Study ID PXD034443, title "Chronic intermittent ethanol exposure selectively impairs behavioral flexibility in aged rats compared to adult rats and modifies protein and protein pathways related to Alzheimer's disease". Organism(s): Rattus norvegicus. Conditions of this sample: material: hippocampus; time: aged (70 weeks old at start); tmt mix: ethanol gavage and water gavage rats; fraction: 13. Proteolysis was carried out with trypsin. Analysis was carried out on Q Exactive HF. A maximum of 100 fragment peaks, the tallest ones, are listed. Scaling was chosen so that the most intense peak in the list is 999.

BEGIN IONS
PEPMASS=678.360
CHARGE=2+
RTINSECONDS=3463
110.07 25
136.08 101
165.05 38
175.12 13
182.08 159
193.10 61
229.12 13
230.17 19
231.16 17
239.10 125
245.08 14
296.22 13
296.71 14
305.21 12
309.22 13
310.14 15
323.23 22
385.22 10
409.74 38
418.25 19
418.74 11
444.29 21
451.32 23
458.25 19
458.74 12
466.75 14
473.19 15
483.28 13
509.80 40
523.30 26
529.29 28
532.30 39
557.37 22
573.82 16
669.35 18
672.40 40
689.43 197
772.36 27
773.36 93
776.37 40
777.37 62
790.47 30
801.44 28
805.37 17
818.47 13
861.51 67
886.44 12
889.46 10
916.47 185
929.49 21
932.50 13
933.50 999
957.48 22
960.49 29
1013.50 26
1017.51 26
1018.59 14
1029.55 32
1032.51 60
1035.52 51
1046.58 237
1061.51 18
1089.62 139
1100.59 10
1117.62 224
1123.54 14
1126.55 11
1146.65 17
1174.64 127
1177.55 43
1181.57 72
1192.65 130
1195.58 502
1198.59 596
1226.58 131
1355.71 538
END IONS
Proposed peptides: {"[+304.2071]-RLDEDLAGY": "almost certain"}
Mods: a TMTpro tag on the N-terminus | Intensity explained: 57% | Cleavages seen: 6 of 8 | Taxon: Rattus norvegicus | Precursor neutral mass: 1354.705 Da | Specificity: one end was not made by the enzyme
Assignments: 136.08 immonium Y, 182.08 y_1, 229.12 LD internal, 239.10 y_2, 245.08 DE internal, 305.21 cleaved tag, 310.14 y_3, 409.74 b_4^2, 458.25 b_5-H2O^2, 458.74 b_5-NH3^2, 473.19 LDED internal, 557.37 b_2-NH3, 669.35 precursor-H2O^2, 672.40 b_3-NH3, 689.43 b_3, 790.47 a_4, 801.44 b_4-NH3, 818.47 b_4, 916.47 b_5-NH3, 933.50 b_5, 1018.59 a_6, 1029.55 b_6-NH3, 1046.58 b_6, 1089.62 a_7, 1100.59 b_7-NH3, 1117.62 b_7, 1146.65 a_8, 1174.64 b_8, 1355.71 precursor